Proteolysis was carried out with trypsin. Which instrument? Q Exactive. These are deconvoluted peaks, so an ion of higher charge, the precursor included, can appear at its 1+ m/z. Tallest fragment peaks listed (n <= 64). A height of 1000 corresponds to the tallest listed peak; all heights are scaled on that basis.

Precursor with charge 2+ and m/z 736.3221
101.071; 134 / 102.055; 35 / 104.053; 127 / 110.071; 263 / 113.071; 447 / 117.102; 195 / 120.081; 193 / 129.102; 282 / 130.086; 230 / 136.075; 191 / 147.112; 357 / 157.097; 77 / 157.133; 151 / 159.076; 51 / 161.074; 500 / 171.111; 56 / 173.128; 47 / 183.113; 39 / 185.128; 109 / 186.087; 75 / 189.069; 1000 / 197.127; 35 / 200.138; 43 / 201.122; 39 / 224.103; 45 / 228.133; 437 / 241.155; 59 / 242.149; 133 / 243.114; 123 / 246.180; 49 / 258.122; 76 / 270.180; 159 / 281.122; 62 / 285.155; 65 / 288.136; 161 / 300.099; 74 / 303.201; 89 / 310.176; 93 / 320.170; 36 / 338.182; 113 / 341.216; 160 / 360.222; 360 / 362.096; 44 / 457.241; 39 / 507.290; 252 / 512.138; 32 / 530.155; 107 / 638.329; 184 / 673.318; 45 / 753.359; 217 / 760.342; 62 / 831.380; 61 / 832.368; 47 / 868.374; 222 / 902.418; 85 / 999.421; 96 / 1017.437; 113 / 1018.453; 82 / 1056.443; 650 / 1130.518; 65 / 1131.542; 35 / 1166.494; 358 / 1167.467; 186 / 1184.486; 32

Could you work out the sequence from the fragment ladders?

A neutral mass of 1470.630 Da follows from the precursor at m/z 736.3221 with charge 2+.

The y series goes from the C-terminus, and its starting value is water plus a proton (19.018):
y1 147.112: +128.094 = K
y2 246.180: +99.068 = V
y3 303.201: +57.021 = G
y4 360.222: +57.021 = G
y5 507.290: +147.068 = F
y6 638.329: +131.039 = M
y7 753.359: +115.030 = D
y9 999.421: +246.062 = perhaps D + M (order unknown)
y10 1056.443: +57.022 = G
Spacing between the final y ion and MH+: 415.19 = a gap, not read here

b series | from N-terminus | start H+ (1.007):
b2 189.069: +188.062 = perhaps G + M, or S + T (order unknown)
b3 288.136: +99.067 = V

Joining the ladders at b 288.136 and y 1056.443: 128.07 = Q

Sequence with mass gaps: <gap 188.062>VQG<gap 246.062>DMFGGVK.

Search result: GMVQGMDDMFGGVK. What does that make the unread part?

- GM: calculated 188.062, observed 188.062
- MD: calculated 246.067, observed 246.062
The peptide's calculated mass is 1470.631 Da.

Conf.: high
Marked peaks: 101.071 = immonium Q; 104.053 = immonium M; 120.081 = immonium F; 129.102 = y1-H2O; 130.086 = y1-NH3; 147.112 = y1; 157.097 = int(GV); 161.074 = a2; 186.087 = int(QG); 189.069 = b2; 200.138 = int(VQ-CO); 228.133 = int(VQ); 246.180 = y2; 285.155 = int(VQG); 288.136 = b3; 303.201 = y3; 360.222 = y4; 507.290 = y5; 638.329 = y6; 753.359 = y7; 999.421 = y9; 1056.443 = y10; 1166.494 = y11-H2O; 1167.467 = y11-NH3